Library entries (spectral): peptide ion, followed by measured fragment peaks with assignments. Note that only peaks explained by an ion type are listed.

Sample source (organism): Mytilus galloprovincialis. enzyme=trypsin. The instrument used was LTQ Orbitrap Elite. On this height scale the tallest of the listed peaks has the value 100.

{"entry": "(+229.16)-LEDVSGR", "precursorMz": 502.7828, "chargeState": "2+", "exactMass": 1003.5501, "Mz": [112.0866, 158.0923, 175.1188, 215.1141, 230.1700, 232.1406, 302.1460, 315.2594, 319.1722, 343.2539, 400.2292, 401.2146, 418.2408, 444.3013, 472.2970, 516.2393, 533.2676, 587.3237, 662.3092, 686.3910, 745.4257, 773.4257, 1004.5565], "int": [5.3, 24.2, 33.7, 13.0, 44.4, 8.6, 16.5, 9.7, 7.3, 12.5, 3.8, 2.8, 56.2, 3.3, 15.2, 3.9, 15.0, 100.0, 17.9, 11.1, 3.8, 7.5, 41.9], "assignment": ["imm(R-NH3)", "y(1)-NH3", "y(1)", "y(2)-NH3", "tag ion", "y(2)", "y(3)-NH3", "a(1)", "y(3)", "b(1)", "y(4)-H2O", "y(4)-NH3", "y(4)", "a(2)", "b(2)", "y(5)-NH3", "y(5)", "b(3)", "y(6)", "b(4)", "a(5)", "b(5)", "prec"]}
Confidence: 0.99

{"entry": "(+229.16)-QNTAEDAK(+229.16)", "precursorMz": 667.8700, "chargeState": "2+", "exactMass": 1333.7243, "Mz": [230.1700, 330.2336, 358.2286, 376.2759, 444.2764, 447.3126, 472.2716, 545.3239, 555.3052, 562.3414, 573.3193, 616.3589, 644.3558, 691.3841, 745.4033, 762.4205, 773.3983, 863.4662, 871.3922, 888.4246, 959.4547, 977.5096, 1334.7290], "int": [100.0, 27.7, 27.6, 15.3, 3.0, 42.7, 15.1, 12.9, 3.2, 10.3, 14.9, 5.1, 11.3, 8.7, 2.3, 10.6, 7.7, 9.2, 5.5, 36.0, 4.0, 11.5, 21.8], "assignment": ["tag ion", "a(1)", "b(1)", "y(1)", "a(2)", "y(2)", "b(2)", "a(3)", "b(3)-H2O", "y(3)", "b(3)", "a(4)", "b(4)", "y(4)", "a(5)", "y(5)", "b(5)", "y(6)", "b(6)-NH3", "b(6)", "b(7)", "y(7)", "prec"]}
Confidence: 0.99

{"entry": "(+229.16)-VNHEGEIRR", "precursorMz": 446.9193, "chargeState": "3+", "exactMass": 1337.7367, "Mz": [102.0543, 110.0713, 112.0869, 158.0925, 159.0766, 175.1193, 187.0717, 222.6558, 230.1702, 252.1093, 267.1090, 301.2440, 329.2391, 415.2866, 427.2770, 443.2817, 456.2581, 505.7599, 552.3495, 563.3145, 580.3422, 613.3412, 630.3713, 709.3830, 742.3879, 759.4133, 766.4034], "int": [10.4, 87.1, 8.4, 6.2, 5.9, 45.9, 3.7, 3.7, 36.8, 8.4, 3.3, 10.8, 32.7, 9.9, 10.0, 100.0, 3.8, 4.3, 8.4, 4.8, 13.4, 32.0, 21.4, 3.2, 23.0, 7.0, 4.5], "assignment": ["imm(E)", "imm(H)", "imm(R-NH3)", "y(1)-NH3", "int EG-CO", "y(1)", "int EG", "y(3)++", "tag ion", "int NH", "int HE", "a(1)", "b(1)", "a(2)", "y(3)-NH3", "b(2)", "int GEIR", "y(8)++", "a(3)", "b(3)-NH3", "b(3)", "y(5)-NH3", "y(5)", "b(4)", "y(6)-NH3", "y(6)", "b(5)"]}
Confidence: 0.99

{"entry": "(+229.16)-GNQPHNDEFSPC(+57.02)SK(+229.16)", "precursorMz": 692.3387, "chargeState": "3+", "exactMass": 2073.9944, "Mz": [101.0700, 110.0711, 120.0804, 207.1238, 230.0772, 230.0950, 230.1698, 235.1185, 252.1091, 258.0907, 287.1913, 349.1615, 359.1194, 360.6992, 367.1351, 373.2388, 376.2755, 401.2339, 463.3074, 464.1884, 496.1787, 501.2976, 512.2646, 529.2926, 623.3380, 626.3461, 720.3904, 735.4078, 763.4054, 807.4230, 877.4423, 954.4930, 975.4467, 992.4710, 1083.5234, 1104.4965, 1121.5146, 1312.5942], "int": [2.5, 8.8, 4.3, 16.1, 5.2, 2.9, 37.0, 9.9, 2.5, 2.4, 4.3, 2.1, 2.9, 2.4, 3.2, 3.7, 16.0, 31.5, 22.1, 7.7, 2.6, 34.7, 3.5, 100.0, 25.8, 3.4, 47.6, 33.0, 21.6, 23.2, 12.7, 4.7, 7.4, 35.8, 2.8, 3.2, 9.1, 2.1], "assignment": ["imm(Q)", "imm(H)", "imm(F)", "int PH-CO", "int ND", "int PC(+57.02)-CO", "tag ion", "int PH", "int HN", "int PC(+57.02)", "b(1)", "int PHN", "int NDE", "y(4)++", "int HND", "a(2)", "y(1)", "b(2)", "y(2)", "int PHND", "int HNDE", "a(3)", "b(3)-NH3", "b(3)", "y(3)", "b(4)", "y(4)", "a(5)", "b(5)", "y(5)", "b(6)", "y(6)", "b(7)-NH3", "b(7)", "y(7)", "b(8)-NH3", "b(8)", "y(9)"]}
Confidence: 0.99